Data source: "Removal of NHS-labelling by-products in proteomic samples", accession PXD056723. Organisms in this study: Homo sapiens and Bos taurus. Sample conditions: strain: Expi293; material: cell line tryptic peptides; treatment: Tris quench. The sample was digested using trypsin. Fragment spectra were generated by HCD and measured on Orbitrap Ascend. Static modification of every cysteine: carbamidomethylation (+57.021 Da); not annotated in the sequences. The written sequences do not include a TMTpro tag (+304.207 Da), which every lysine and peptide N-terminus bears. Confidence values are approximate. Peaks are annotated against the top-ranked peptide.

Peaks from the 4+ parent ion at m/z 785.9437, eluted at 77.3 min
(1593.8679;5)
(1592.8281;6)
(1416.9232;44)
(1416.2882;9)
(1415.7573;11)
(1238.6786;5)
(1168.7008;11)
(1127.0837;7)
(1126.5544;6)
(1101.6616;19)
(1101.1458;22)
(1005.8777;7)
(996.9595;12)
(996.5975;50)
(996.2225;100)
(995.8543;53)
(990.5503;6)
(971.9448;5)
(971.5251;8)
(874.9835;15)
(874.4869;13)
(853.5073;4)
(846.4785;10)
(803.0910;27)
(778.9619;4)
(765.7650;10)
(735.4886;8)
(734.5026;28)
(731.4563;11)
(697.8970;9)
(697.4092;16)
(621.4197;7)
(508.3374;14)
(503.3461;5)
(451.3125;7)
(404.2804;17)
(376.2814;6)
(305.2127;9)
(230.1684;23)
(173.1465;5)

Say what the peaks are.
y1 +K = 451.3125, y2 +G = 508.3374, y3 +L = 621.4197, y4 +I = 734.5026, y12(2+) = 874.4869, y14(3+) +KD = 765.7650, b1 +V = 404.2804, b2 +V = 503.3461, b4 +LD = 731.4563, b5 +D = 846.4785, b7(2+) +KD = 697.4092, b15(3+) = 803.0910, a1 = 376.2814, tag ion = 305.2127, y12(2+) isotope = 874.9835

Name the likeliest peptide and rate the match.
VVLDDKDYFLFRDGDILGK
ID confidence: 0.99
Alternative assignments: none in contention

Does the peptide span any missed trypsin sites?
The missed-cleavage count is 2, with no cut after K6 and R12.

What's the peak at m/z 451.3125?
m/z 451.3125, ion y1, the last residue (K), charge 1+.